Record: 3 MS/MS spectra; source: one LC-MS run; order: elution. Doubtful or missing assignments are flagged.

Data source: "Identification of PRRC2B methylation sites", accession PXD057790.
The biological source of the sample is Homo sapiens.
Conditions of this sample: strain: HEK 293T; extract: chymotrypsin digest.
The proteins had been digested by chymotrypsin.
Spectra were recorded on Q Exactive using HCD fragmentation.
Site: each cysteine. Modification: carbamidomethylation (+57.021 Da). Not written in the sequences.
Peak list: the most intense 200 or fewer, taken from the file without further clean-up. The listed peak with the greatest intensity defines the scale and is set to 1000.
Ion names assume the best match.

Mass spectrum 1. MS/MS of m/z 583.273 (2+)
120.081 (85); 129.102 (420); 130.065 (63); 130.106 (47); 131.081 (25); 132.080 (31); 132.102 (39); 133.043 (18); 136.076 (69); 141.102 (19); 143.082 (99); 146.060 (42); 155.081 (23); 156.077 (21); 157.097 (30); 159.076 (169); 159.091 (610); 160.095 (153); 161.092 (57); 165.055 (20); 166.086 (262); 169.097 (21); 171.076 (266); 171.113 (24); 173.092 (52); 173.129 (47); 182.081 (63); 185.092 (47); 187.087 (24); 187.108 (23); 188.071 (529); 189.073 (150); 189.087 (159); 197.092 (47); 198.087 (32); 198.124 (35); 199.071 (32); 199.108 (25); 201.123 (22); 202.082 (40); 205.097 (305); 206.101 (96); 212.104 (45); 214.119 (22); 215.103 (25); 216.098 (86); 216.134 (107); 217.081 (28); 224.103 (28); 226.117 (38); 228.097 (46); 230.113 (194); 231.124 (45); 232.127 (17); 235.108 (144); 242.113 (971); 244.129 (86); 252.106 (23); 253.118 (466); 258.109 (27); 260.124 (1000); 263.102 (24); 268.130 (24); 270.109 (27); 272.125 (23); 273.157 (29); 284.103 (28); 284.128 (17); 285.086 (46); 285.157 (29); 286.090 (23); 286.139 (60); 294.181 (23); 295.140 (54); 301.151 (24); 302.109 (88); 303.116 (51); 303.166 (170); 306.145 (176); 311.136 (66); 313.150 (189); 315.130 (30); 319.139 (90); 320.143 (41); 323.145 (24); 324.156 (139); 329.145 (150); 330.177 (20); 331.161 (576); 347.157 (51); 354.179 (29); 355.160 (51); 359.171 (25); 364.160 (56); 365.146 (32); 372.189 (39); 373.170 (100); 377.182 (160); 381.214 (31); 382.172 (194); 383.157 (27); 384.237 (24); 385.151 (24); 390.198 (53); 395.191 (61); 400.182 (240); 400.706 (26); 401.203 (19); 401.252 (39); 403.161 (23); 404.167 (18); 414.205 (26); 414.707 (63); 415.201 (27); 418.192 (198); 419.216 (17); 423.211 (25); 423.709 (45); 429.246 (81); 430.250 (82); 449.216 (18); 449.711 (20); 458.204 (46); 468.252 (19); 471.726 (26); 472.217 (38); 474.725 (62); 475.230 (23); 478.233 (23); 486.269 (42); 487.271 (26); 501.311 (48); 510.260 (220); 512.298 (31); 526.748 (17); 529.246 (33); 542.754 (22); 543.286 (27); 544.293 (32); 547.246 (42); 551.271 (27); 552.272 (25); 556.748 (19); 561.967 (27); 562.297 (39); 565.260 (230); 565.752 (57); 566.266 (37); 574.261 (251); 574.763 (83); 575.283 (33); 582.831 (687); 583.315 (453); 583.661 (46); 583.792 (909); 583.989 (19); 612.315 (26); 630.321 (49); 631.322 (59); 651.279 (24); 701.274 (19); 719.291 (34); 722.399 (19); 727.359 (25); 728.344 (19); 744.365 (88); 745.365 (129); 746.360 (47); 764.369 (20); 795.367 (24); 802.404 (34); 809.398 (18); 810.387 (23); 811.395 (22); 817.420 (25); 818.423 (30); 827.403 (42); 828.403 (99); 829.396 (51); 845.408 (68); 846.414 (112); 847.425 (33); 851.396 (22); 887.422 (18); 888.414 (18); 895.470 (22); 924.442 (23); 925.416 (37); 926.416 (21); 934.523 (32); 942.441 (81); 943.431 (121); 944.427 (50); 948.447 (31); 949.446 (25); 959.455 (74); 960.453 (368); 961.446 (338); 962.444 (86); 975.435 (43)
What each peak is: 205.097 -> y(1); 319.139 -> y(2); 216.134 -> b(2); 273.157 -> b(3); 330.177 -> b(4); 429.246 -> b(5); 486.269 -> b(6); 543.286 -> b(7); 630.321 -> b(8); 744.365 -> b(9); 845.408 -> b(10); 423.211 -> b(10)++; 959.455 -> b(11); 187.087 -> y(1)-H2O; 403.161 -> y(3)-NH3; 198.124 -> b(2)-H2O; 199.108 -> b(2)-NH3; 313.150 -> b(4)-NH3; 468.252 -> b(6)-H2O; 612.315 -> b(8)-H2O; 827.403 -> b(10)-H2O; 414.205 -> b(10)-H2O++; 401.252 -> a(5); 817.420 -> a(10); 159.091 -> immonium W; 160.095 -> immonium W M+1; 206.101 -> y(1) M+1; 320.143 -> y(2) M+1; 414.707 -> b(10)-H2O++ M+1; 423.709 -> b(10)++ M+1; 487.271 -> b(6) M+1; 544.293 -> b(7) M+1; 631.322 -> b(8) M+1; 745.365 -> b(9) M+1; 818.423 -> a(10) M+1; 828.403 -> b(10)-H2O M+1; 846.414 -> b(10) M+1; 960.453 -> b(11) M+1
First choice: KSGGVGGSNTNW via the M+2 peak - 0.65; else KSGGVGGSNTN(+0.98)W via the M+1 peak - 0.20
The extra dalton could be deamidation or an isotope peak.

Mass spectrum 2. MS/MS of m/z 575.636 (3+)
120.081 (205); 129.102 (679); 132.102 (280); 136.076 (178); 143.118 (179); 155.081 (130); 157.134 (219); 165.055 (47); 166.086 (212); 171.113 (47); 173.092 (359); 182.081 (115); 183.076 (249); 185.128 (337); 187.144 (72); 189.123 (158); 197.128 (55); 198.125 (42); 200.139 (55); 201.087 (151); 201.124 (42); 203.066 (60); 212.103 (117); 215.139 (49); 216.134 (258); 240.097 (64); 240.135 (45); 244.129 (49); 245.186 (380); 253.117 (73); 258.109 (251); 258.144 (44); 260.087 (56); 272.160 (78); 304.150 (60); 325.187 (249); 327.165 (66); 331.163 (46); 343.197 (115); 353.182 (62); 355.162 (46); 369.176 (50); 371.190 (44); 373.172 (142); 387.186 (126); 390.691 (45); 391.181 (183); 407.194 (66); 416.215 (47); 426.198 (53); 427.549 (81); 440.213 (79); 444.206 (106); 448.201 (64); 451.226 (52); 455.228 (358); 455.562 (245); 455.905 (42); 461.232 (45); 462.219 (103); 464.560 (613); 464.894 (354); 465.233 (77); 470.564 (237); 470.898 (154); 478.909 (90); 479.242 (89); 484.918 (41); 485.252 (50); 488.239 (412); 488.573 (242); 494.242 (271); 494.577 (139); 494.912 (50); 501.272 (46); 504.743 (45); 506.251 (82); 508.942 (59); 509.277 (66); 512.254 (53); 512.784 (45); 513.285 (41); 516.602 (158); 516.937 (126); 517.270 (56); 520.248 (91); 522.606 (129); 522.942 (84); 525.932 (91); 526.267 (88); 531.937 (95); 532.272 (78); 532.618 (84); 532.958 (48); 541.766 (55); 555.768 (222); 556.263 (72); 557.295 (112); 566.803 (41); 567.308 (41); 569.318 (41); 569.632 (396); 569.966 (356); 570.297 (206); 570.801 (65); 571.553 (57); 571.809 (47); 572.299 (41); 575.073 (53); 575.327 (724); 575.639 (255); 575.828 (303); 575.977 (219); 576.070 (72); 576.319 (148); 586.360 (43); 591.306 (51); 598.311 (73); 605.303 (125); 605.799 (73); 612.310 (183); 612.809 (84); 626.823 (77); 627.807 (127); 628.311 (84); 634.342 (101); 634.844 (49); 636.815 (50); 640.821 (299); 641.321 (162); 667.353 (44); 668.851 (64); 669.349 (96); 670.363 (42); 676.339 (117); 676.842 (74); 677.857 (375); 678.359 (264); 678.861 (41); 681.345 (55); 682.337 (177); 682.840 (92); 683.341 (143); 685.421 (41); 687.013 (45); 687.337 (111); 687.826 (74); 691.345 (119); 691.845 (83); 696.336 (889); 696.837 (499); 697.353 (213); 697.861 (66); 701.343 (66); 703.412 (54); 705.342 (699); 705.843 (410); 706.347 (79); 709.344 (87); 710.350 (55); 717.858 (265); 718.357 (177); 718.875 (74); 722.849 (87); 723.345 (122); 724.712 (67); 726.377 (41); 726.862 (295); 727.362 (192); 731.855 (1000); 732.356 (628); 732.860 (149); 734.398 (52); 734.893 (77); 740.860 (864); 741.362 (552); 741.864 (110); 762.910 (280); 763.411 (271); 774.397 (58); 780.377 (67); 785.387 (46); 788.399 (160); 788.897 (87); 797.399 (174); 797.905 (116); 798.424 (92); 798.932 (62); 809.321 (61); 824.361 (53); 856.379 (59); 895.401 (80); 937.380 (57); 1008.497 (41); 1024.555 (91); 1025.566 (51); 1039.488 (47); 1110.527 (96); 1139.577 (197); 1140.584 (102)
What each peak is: 132.102 -> y(1); 245.186 -> y(2); 1024.555 -> y(9); 512.784 -> y(9)++; 1139.577 -> y(10); 634.342 -> y(11)++; 677.857 -> y(12)++; 734.398 -> y(13)++; 762.910 -> y(14)++; 508.942 -> y(14)+++; 798.424 -> y(15)++; 532.618 -> y(15)+++; 201.087 -> b(2); 258.109 -> b(3); 371.190 -> b(4); 701.343 -> b(7); 494.242 -> b(10)++; 636.815 -> b(12)++; 705.342 -> b(13)++; 740.860 -> b(14)++; 797.399 -> b(15)++; 668.851 -> y(12)-H2O++; 669.349 -> y(12)-NH3++; 183.076 -> b(2)-H2O; 240.097 -> b(3)-H2O; 353.182 -> b(4)-H2O; 440.213 -> b(5)-H2O; 627.807 -> b(12)-H2O++; 696.336 -> b(13)-H2O++; 731.855 -> b(14)-H2O++; 788.399 -> b(15)-H2O++; 173.092 -> a(2); 343.197 -> a(4); 569.632 -> precursor-H2O+++; 575.639 -> precursor+++; 143.118 -> int GI-CO; 157.134 -> int AL-CO; 171.113 -> int GI; 185.128 -> int AL; 198.125 -> int SK-H2O; 201.124 -> int IS; 216.134 -> int SK; 240.135 -> int GIS-H2O; 244.129 -> int KN(+0.98); 258.144 -> int GIS; 331.163 -> int SKN(+0.98); 451.226 -> int EHAL; 509.277 -> y(14)+++ M+1; 513.285 -> y(9)++ M+1; 569.966 -> precursor-H2O+++ M+1; 570.297 -> precursor-H2O+++ M+2; 575.977 -> precursor+++ M+1; 628.311 -> b(12)-H2O++ M+1; 634.844 -> y(11)++ M+1; 678.359 -> y(12)++ M+1; 678.861 -> y(12)++ M+2; 696.837 -> b(13)-H2O++ M+1; 705.843 -> b(13)++ M+1; 706.347 -> b(13)++ M+2; 732.356 -> b(14)-H2O++ M+1; 732.860 -> b(14)-H2O++ M+2; 734.893 -> y(13)++ M+1; 741.362 -> b(14)++ M+1; 741.864 -> b(14)++ M+2; 763.411 -> y(14)++ M+1; 788.897 -> b(15)-H2O++ M+1; 797.905 -> b(15)++ M+1; 798.932 -> y(15)++ M+1; 1025.566 -> y(9) M+1; 1140.584 -> y(10) M+1
First choice: EAGISKN(+0.98)GQTREHALL - 0.98
Formula: C72H121N23O26

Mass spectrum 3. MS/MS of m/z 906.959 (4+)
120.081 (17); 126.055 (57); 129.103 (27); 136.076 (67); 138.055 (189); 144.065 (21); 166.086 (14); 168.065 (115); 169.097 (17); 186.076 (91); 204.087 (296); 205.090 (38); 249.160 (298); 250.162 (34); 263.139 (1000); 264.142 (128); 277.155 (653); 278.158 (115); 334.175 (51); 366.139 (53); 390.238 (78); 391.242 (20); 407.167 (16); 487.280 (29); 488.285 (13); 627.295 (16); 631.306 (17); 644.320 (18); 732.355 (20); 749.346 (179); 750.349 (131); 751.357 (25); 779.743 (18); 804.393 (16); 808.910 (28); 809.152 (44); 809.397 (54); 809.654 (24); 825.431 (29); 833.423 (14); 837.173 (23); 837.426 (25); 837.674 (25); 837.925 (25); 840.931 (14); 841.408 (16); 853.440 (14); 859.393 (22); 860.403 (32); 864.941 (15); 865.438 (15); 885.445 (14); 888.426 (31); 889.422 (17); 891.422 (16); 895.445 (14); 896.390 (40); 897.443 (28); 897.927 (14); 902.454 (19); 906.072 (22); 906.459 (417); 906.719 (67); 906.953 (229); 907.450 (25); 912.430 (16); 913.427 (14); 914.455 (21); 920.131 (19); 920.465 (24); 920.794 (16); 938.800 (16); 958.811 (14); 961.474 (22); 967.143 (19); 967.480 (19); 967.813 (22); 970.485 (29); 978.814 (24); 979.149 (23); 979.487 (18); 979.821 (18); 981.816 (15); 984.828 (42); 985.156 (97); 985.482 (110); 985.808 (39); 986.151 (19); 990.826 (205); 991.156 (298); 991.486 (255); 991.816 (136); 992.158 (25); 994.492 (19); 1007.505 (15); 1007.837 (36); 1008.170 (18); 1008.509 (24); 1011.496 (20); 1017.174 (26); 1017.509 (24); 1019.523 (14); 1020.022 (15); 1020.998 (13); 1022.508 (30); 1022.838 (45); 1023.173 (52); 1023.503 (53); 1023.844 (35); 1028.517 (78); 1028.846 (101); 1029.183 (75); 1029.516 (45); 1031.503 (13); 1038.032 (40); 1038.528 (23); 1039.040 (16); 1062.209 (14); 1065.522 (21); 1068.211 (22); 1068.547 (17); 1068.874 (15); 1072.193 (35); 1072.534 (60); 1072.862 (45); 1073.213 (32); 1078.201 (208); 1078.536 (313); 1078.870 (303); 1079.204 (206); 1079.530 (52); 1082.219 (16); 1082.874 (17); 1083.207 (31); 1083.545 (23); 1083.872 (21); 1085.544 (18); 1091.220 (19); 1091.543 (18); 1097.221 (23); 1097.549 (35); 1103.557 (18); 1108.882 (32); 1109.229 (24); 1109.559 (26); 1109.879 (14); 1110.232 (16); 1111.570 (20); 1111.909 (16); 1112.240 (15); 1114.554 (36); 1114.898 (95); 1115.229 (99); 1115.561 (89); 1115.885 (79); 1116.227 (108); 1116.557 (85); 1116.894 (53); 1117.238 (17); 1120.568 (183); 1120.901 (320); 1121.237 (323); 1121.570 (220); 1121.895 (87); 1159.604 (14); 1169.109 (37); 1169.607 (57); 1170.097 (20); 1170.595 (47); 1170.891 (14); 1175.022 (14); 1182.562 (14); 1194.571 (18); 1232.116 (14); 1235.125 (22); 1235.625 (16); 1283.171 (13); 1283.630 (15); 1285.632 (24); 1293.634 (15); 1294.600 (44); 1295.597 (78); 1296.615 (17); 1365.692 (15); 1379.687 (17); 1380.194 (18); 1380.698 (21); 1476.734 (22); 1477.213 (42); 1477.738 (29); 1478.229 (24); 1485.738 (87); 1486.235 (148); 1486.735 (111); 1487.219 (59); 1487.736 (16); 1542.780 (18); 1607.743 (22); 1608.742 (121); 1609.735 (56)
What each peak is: 166.086 -> y(1); 263.139 -> y(2); 334.175 -> y(3); 994.492 -> y(9); 1065.522 -> y(10); 1194.571 -> y(11); 1293.634 -> y(12); 1120.568 -> y(21)++; 1169.109 -> y(22)++; 779.743 -> y(22)+++; 1007.505 -> y(28)+++; 1078.201 -> y(30)+++; 837.173 -> y(31)++++; 277.155 -> b(2); 390.238 -> b(3); 897.443 -> b(8); 1285.632 -> b(11); 1111.570 -> y(21)-H2O++; 1477.738 -> b(27)-NH3++; 249.160 -> a(2); 169.097 -> int AP; 407.167 -> int PDGH; 120.081 -> immonium F; 136.076 -> immonium Y; 250.162 -> a(2) M+1; 264.142 -> y(2) M+1; 278.158 -> b(2) M+1; 391.242 -> b(3) M+1; 837.426 -> y(31)++++ M+1; 837.674 -> y(31)++++ M+2; 837.925 -> y(31)++++ M+3; 1007.837 -> y(28)+++ M+1; 1008.170 -> y(28)+++ M+2; 1008.509 -> y(28)+++ M+3; 1078.536 -> y(30)+++ M+1; 1078.870 -> y(30)+++ M+2; 1079.204 -> y(30)+++ M+3; 1169.607 -> y(22)++ M+1; 1478.229 -> b(27)-NH3++ M+1
First choice: IYIPDGHTKEMPTSGSKEKTKVEATKNETSAPF via the M+3 peak - 0.90
Formula: C158H253N41O54S